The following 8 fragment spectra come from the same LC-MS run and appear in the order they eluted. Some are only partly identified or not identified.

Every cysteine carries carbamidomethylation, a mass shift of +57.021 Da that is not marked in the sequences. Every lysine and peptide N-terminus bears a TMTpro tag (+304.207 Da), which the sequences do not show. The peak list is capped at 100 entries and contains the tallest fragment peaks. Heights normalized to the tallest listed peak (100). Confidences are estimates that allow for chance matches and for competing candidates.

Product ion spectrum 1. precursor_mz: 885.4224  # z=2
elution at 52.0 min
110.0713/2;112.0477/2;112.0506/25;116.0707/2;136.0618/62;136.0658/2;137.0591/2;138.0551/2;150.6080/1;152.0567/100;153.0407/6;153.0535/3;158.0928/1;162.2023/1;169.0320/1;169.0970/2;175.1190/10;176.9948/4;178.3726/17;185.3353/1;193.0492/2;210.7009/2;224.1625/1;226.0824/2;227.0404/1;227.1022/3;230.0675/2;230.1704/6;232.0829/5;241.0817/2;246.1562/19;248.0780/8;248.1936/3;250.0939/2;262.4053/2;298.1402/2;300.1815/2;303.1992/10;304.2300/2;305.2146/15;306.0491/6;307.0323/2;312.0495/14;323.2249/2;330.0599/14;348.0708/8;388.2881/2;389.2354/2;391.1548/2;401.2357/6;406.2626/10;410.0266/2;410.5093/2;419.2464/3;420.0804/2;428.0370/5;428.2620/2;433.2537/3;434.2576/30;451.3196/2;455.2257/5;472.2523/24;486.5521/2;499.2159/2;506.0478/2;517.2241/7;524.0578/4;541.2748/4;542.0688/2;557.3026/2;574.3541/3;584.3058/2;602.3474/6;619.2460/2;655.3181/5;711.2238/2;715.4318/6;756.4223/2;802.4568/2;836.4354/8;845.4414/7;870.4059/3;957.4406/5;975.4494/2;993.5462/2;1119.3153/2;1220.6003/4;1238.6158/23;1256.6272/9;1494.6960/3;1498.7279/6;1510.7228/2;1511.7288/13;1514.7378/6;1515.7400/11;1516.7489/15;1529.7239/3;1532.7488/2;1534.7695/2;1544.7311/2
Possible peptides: {"EPAISSQNS(ph)PEAR": "very high, 98%"}
Modifications: phosphorylation on S9
Elemental formula: C64[13C]7H118N19[15N]2O29P
Calculated monoisotopic mass: 1768.8317 Da
Explained intensity: 27%
Taxon: Mus musculus
Order taken from the database: P2-A3, S6-S9, P10-E11
Identified fragments:
* 158.0928 = y1-NH3
* 175.1190 = y1
* 246.1562 = y2
* 298.1402 = int. PEA
* 305.2146 = tag ion
* 406.2626 = a1
* 434.2576 = b1
* 455.2257 = y4-NH3
* 472.2523 = y4
* 541.2748 = y5-H3PO4
* 574.3541 = a3
* 584.3058 = int. PAISSQ
* 602.3474 = b3
* 655.3181 = y6-H3PO4
* 715.4318 = b4
* 802.4568 = b5
* 836.4354 = precursor-H3PO4++
* 870.4059 = y8-H3PO4
* 957.4406 = y9-H3PO4
* 1238.6158 = y12-H3PO4

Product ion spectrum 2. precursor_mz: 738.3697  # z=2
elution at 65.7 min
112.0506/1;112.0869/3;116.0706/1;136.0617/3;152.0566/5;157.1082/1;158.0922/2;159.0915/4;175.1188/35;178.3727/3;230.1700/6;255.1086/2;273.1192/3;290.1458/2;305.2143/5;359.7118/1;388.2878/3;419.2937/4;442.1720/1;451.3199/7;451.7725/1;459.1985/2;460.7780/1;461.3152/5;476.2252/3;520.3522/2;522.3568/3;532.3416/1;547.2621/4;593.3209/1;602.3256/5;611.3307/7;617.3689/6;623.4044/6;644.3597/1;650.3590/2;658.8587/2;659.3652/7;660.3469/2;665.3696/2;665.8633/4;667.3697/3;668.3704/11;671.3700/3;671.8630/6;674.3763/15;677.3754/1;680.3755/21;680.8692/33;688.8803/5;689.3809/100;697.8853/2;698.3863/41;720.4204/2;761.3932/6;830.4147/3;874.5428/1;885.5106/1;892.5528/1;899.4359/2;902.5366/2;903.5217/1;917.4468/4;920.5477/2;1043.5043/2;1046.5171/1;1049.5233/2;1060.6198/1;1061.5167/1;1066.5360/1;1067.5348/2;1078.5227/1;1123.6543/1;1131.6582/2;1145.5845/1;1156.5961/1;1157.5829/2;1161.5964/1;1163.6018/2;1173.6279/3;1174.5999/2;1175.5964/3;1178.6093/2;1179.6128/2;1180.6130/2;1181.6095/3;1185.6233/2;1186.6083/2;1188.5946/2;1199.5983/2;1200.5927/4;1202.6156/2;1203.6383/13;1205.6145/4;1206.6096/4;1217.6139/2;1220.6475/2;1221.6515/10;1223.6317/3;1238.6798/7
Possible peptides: {"RSS(ph)TLAWDR": "moderate, 80%", "RS(ph)STLAWDR": "very low, 15%"}
The site of the modification is ambiguous.
Taxon: Mus musculus
Identified fragments (best match):
* 112.0869 = imm. R-NH3
* 157.1082 = y1-H2O
* 158.0922 = y1-NH3
* 159.0915 = imm. W
* 175.1188 = y1
* 273.1192 = y2-NH3
* 290.1458 = y2
* 305.2143 = tag ion
* 359.7118 = b4-H3PO4++
* 451.7725 = b6-H3PO4++
* 459.1985 = y3-NH3
* 461.3152 = b1
* 476.2252 = y3
* 520.3522 = a2
* 547.2621 = y4
* 602.3256 = b8-H3PO4++
* 617.3689 = b3-H3PO4
* 660.3469 = y5
* 689.3809 = precursor-H3PO4++
* 761.3932 = y6
* 830.4147 = y7-H3PO4
* 902.5366 = b6-H3PO4
* 917.4468 = y8-H3PO4
* 1203.6383 = b8-H3PO4

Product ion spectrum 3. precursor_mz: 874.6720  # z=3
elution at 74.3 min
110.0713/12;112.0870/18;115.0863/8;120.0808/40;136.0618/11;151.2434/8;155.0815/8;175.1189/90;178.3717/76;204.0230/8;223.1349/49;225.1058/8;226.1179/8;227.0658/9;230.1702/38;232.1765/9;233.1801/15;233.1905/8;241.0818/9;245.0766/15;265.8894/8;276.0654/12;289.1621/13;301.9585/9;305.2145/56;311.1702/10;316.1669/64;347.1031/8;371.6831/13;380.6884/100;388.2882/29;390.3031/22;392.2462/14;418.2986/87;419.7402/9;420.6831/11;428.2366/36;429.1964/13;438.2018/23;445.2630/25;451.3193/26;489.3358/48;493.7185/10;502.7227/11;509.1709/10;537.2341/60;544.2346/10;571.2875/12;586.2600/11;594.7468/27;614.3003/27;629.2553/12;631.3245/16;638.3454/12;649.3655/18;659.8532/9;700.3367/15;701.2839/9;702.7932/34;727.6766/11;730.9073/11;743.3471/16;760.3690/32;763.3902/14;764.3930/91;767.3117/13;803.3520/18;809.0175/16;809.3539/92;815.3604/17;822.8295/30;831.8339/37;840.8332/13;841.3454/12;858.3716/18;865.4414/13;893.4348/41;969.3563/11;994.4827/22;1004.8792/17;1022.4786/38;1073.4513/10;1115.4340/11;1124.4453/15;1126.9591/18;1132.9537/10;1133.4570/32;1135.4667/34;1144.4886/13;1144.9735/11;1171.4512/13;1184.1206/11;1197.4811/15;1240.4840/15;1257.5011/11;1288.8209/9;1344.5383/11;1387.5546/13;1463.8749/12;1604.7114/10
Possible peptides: {"IACDEEFS(ph)DS(ph)EDEGEGGRR": "very high, 99%"}
Modifications: phosphorylation on S8 and phosphorylation on S10
Elemental formula: C92[13C]7H155N27[15N]2O48P2S
Calculated monoisotopic mass: 2620.9951 Da
Explained intensity: 52%
Taxon: Mus musculus
Order taken from the database: F7-S10, G14-E15, G16-R18
Identified fragments:
* 112.0870 = imm. R-NH3
* 120.0808 = imm. F
* 175.1189 = y1
* 223.1349 = y4++
* 227.0658 = int. DE-H2O
* 245.0766 = int. DE
* 276.0654 = int. CD
* 305.2145 = tag ion
* 316.1669 = y6++
* 347.1031 = int. ACD
* 371.6831 = y7-H2O++
* 380.6884 = y7++
* 390.3031 = a1
* 418.2986 = b1
* 428.2366 = y4-NH3
* 429.1964 = y8-H2O++
* 438.2018 = y8++
* 445.2630 = y4
* 489.3358 = b2
* 493.7185 = y9-H2O++
* 502.7227 = y9++
* 537.2341 = y10-H3PO4++
* 594.7468 = y11-H3PO4++
* 614.3003 = y6-NH3
* 631.3245 = y6
* 649.3655 = b3
* 743.3471 = y7-NH3
* 760.3690 = y7
* 764.3930 = b4
* 858.3716 = y8-NH3
* 865.4414 = a5
* 893.4348 = b5
* 994.4827 = a6
* 1022.4786 = b6
* 1073.4513 = y10-H3PO4

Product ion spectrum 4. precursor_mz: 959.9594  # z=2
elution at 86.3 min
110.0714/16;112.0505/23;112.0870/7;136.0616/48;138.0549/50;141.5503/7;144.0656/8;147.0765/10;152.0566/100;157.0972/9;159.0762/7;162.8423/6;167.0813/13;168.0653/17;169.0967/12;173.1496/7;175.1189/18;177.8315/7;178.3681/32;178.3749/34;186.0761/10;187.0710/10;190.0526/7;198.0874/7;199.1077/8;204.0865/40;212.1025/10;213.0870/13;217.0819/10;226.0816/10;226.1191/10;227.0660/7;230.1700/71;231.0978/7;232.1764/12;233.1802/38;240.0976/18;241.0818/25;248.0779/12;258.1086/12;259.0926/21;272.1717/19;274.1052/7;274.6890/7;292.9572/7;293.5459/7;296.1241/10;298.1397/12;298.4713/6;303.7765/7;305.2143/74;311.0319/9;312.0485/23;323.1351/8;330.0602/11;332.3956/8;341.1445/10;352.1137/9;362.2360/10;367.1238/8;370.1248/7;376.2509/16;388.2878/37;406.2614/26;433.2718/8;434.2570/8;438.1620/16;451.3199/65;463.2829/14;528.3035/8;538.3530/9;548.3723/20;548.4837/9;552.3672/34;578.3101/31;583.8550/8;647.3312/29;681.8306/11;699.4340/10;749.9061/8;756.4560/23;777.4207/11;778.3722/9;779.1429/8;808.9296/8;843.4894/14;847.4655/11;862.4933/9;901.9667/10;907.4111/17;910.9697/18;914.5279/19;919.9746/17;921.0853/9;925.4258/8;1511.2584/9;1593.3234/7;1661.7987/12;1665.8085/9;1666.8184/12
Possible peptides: {"TGDS(ph)MEASGFTK": "very high, 99%"}
Modifications: phosphorylation on S4
Elemental formula: C66[13C]14H130N15[15N]4O30PS
Calculated monoisotopic mass: 1917.9040 Da
Explained intensity: 23%
Taxon: Mus musculus
Order taken from the database: S4-E6
Identified fragments:
* 305.2143 = tag ion
* 406.2614 = b1
* 451.3199 = y1
* 463.2829 = b2
* 552.3672 = y2
* 578.3101 = b3
* 647.3312 = b4-H3PO4
* 699.4340 = y3
* 756.4560 = y4
* 778.3722 = b5-H3PO4
* 843.4894 = y5
* 907.4111 = b6-H3PO4
* 910.9697 = precursor-H3PO4++
* 914.5279 = y6

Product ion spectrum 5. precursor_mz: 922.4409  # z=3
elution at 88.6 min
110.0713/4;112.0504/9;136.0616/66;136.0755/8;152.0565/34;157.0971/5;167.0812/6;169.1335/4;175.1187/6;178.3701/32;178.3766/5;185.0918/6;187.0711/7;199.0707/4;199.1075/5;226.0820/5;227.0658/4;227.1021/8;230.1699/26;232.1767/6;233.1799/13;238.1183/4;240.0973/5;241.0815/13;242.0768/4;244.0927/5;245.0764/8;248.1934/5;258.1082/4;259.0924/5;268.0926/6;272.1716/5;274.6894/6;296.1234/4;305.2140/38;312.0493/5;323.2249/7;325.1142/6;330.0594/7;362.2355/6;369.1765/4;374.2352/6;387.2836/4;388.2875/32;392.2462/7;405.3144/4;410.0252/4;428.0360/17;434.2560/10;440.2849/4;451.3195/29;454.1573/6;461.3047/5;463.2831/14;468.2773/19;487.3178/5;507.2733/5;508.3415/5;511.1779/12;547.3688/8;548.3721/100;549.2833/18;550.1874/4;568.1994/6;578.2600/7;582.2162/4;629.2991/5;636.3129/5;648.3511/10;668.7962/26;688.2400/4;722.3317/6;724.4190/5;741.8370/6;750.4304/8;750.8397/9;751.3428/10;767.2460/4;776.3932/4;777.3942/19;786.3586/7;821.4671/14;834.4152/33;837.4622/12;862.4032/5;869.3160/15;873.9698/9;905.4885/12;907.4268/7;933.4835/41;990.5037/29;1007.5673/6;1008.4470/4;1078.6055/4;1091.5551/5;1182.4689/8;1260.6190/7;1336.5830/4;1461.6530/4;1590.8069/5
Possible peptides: {"EDVEGVGTS(ph)DGEGAAGLSSDPK": "high, 95%"}
Modifications: phosphorylation on S9
Elemental formula: C99[13C]14H184N25[15N]4O48P
Calculated monoisotopic mass: 2764.2937 Da
Explained intensity: 37%
Taxon: Mus musculus
Order taken from the database: S9-A14, G16-L17, S19-D20
Identified fragments:
* 226.0820 = int. GEG-H2O
* 240.0973 = int. EGA-H2O
* 244.0927 = int. GEG
* 258.1082 = int. EGA
* 274.6894 = y2++
* 305.2140 = tag ion
* 434.2560 = b1
* 451.3195 = y1
* 548.3721 = y2
* 549.2833 = b2
* 648.3511 = b3
* 750.4304 = y4
* 777.3942 = b4
* 834.4152 = b5
* 837.4622 = y5
* 905.4885 = a6
* 933.4835 = b6
* 990.5037 = b7
* 1007.5673 = y7
* 1078.6055 = y8
* 1091.5551 = b8
* 1461.6530 = b12-H3PO4

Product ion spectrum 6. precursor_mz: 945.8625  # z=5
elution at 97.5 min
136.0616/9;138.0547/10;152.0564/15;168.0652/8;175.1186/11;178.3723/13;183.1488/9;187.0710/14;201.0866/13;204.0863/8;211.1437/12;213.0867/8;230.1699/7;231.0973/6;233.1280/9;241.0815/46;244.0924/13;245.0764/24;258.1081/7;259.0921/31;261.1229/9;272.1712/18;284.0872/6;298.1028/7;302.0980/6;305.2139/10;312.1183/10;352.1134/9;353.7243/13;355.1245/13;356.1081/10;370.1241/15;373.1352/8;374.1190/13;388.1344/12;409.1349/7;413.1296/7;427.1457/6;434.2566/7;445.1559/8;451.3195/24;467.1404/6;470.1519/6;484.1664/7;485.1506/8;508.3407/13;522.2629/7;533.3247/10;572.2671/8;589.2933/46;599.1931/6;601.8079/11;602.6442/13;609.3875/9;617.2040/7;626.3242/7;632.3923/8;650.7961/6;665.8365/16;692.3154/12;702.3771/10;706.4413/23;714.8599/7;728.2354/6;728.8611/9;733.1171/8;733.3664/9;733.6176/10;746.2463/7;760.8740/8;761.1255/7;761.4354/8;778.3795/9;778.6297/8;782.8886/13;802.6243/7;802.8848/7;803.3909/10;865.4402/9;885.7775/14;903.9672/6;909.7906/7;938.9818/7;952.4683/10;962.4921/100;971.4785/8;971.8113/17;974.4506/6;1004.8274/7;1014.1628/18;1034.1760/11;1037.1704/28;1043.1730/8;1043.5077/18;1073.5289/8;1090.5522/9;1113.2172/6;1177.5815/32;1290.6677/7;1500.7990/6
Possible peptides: {"AQQS(ph)TERDGAPHLQAPPRPSEDAEGQSPLLSQPYIPSTER": "moderate, 75%", "AQQST(ph)ERDGAPHLQAPPRPSEDAEGQSPLLSQPYIPSTER": "very low, 15%"}
The site of the modification is ambiguous.
Taxon: Mus musculus
Identified fragments (best match):
* 175.1186 = y1
* 244.0924 = int. DGA
* 258.1081 = int. AEG
* 305.2139 = tag ion
* 373.1352 = int. DAEG
* 445.1559 = int. EDAE
* 572.2671 = y5-NH3
* 589.2933 = y5
* 601.8079 = b8-H3PO4++
* 650.7961 = b8++
* 665.8365 = b10-H3PO4++
* 702.3771 = y6
* 782.8886 = b12-H3PO4++
* 865.4402 = y7
* 938.9818 = b15-H3PO4++
* 962.4921 = y8
* 1073.5289 = y9-NH3
* 1090.5522 = y9
* 1177.5815 = y10
* 1290.6677 = y11
* 1500.7990 = y13

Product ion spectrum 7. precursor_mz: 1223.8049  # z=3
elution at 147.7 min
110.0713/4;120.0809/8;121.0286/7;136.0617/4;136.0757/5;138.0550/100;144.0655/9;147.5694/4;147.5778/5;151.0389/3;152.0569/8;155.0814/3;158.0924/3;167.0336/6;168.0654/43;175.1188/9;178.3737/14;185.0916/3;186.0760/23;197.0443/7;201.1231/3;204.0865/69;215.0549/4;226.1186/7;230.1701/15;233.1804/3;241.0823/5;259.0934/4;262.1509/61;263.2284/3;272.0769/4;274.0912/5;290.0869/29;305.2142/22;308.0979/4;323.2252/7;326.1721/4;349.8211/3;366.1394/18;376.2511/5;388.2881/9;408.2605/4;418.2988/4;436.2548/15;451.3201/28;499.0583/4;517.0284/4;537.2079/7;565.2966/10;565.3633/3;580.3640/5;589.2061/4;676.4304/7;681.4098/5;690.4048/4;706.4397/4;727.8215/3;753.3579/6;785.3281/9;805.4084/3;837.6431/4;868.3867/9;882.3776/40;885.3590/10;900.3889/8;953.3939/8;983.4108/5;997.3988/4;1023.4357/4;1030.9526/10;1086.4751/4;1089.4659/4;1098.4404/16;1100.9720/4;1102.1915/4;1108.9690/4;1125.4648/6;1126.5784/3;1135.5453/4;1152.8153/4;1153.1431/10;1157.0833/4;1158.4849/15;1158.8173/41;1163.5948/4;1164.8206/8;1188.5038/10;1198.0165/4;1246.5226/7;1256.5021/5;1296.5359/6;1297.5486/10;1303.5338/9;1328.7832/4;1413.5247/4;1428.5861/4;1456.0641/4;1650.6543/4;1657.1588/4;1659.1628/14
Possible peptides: {"MEGMDDDAEDRMS(ph)YLTAMGADYLS(ph)CDSR": "very high, 99%"}
Modifications: phosphorylation on S13 and phosphorylation on S24
Elemental formula: C135[13C]7H224N36[15N]2O61P2S5
Calculated monoisotopic mass: 3668.3848 Da
Explained intensity: 26%
Taxon: Mus musculus
Order taken from the database: G3-M4, A8-R11, M12-S24, C25-D26
Identified fragments:
* 136.0757 = imm. Y
* 158.0924 = y1-NH3
* 175.1188 = y1
* 262.1509 = y2
* 305.2142 = tag ion
* 408.2605 = a1
* 436.2548 = b1
* 537.2079 = y4
* 565.2966 = b2
* 753.3579 = b4
* 785.3281 = b11++
* 868.3867 = b5
* 882.3776 = y7-H3PO4
* 885.3590 = b13-H3PO4++
* 983.4108 = b6
* 997.3988 = y8-H3PO4
* 1023.4357 = b15-H3PO4++
* 1098.4404 = b7
* 1125.4648 = y10-H3PO4
* 1256.5021 = y11-H3PO4
* 1296.5359 = b21-H3PO4++
* 1428.5861 = y13-H3PO4

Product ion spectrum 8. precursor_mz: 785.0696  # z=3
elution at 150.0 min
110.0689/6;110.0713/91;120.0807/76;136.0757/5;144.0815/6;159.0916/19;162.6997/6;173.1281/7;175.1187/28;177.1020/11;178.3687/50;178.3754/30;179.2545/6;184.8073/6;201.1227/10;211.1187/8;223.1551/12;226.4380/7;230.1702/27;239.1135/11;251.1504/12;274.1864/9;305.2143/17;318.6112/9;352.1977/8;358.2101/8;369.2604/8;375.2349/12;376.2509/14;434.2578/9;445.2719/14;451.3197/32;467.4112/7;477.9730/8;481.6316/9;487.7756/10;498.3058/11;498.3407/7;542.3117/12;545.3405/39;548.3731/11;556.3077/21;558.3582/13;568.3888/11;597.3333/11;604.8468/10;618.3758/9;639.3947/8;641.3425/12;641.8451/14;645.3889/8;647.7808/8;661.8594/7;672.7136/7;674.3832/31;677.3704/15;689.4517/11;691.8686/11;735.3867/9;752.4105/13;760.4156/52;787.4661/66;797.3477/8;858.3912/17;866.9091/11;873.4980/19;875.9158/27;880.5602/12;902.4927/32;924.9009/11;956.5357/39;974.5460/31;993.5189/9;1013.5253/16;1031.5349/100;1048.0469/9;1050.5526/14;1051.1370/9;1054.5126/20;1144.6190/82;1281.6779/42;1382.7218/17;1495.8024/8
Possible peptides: {"AS(ph)LSDLTHLEDIEGLTVR": "high, 85%", "ASLS(ph)DLTHLEDIEGLTVR": "very low, 10%"}
The site of the modification is ambiguous.
Modifications: phosphorylation on S2
Elemental formula: C92[13C]7H167N24[15N]2O37P
Calculated monoisotopic mass: 2352.1899 Da
Explained intensity: 60%
Taxon: Mus musculus
Order taken from the database: S2-D5, G14-L15
Identified fragments (best match):
* 110.0713 = imm. H
* 173.1281 = int. LS-CO
* 175.1187 = y1
* 201.1227 = int. LS
* 211.1187 = int. TH-CO
* 223.1551 = int. HL-CO
* 239.1135 = int. TH
* 251.1504 = int. HL
* 274.1864 = y2
* 305.2143 = tag ion
* 352.1977 = int. LTH
* 358.2101 = y3-NH3
* 375.2349 = y3
* 376.2509 = b1
* 445.2719 = b2-H3PO4
* 545.3405 = y5
* 556.3077 = b8-H3PO4++
* 558.3582 = b3-H3PO4
* 641.3425 = y11++
* 641.8451 = y11++ isotope
* 645.3889 = b4-H3PO4
* 674.3832 = y6
* 677.3704 = b10-H3PO4++
* 691.8686 = y12++
* 752.4105 = precursor-H3PO4+++
* 760.4156 = b5-H3PO4
* 787.4661 = y7
* 858.3912 = b5
* 873.4980 = b6-H3PO4
* 902.4927 = y8
* 974.5460 = b7-H3PO4
* 1013.5253 = y9-H2O
* 1031.5349 = y9
* 1054.5126 = b7-H2O
* 1144.6190 = y10
* 1281.6779 = y11
* 1382.7218 = y12
* 1495.8024 = y13

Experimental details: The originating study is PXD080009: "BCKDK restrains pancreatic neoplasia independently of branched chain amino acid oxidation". The analysed material came from Mus musculus. Recorded for this sample: material: pancreas tissue; extract: phosphopeptide enrichment (Fe-NTA). The digest was prepared with trypsin. Spectra from Orbitrap Fusion Lumos, fragmentation method HCD.